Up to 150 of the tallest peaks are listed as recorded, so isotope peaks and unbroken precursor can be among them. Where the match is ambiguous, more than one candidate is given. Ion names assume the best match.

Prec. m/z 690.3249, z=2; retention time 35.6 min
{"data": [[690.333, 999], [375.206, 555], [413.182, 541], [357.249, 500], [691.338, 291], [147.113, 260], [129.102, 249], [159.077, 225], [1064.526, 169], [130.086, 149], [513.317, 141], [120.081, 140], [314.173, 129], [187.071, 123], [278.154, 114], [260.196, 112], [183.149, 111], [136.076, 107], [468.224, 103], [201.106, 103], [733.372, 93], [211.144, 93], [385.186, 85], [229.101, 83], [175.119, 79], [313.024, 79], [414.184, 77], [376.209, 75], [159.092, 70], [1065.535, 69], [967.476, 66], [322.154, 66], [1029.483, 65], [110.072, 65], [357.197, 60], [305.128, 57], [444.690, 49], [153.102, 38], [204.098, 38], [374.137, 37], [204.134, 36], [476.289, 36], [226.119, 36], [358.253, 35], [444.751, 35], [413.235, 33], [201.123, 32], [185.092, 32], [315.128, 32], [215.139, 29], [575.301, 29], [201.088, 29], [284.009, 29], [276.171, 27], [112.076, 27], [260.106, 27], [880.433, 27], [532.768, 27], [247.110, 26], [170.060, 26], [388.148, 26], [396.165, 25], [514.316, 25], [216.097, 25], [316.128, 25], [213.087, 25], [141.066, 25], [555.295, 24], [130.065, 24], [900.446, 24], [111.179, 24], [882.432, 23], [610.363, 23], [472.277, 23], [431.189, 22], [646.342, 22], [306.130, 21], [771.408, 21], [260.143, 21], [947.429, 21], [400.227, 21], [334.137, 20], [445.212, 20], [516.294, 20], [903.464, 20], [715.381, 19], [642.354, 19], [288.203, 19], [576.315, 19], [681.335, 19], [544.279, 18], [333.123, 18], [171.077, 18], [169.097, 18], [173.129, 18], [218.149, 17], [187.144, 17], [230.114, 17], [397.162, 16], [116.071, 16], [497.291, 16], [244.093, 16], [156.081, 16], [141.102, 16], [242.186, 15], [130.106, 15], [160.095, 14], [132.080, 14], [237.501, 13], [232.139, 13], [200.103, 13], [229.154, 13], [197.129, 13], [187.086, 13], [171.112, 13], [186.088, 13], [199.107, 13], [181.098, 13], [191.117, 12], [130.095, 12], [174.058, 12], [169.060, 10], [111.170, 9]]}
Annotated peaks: 147.113 (y1); 218.149 (y2); 575.301 (y5); 646.342 (y6); 733.372 (y7); 880.433 (y8); 967.476 (y9); 1064.526 (y10); 532.768 (y10 2+); 187.071 (b2); 315.128 (b3); 129.102 (y1-H2O); 130.086 (y1-NH3); 201.123 (y2-NH3); 169.060 (b2-H2O); 159.077 (a2); 120.081 (imm(F)); 1065.535 (y10 iso1)
Plausible peptides: {"DAQPSFSAEDIAK selected as M+1": "90%"}
Chemical formula: C59H91N15O23; Calculated monoisotopic mass: 1377.6412 Da; Neutral mass: 1378.635 Da (M+1 peak)

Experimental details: This one is from Homo sapiens. The digesting enzyme was trypsin. How were the ions fragmented? By HCD.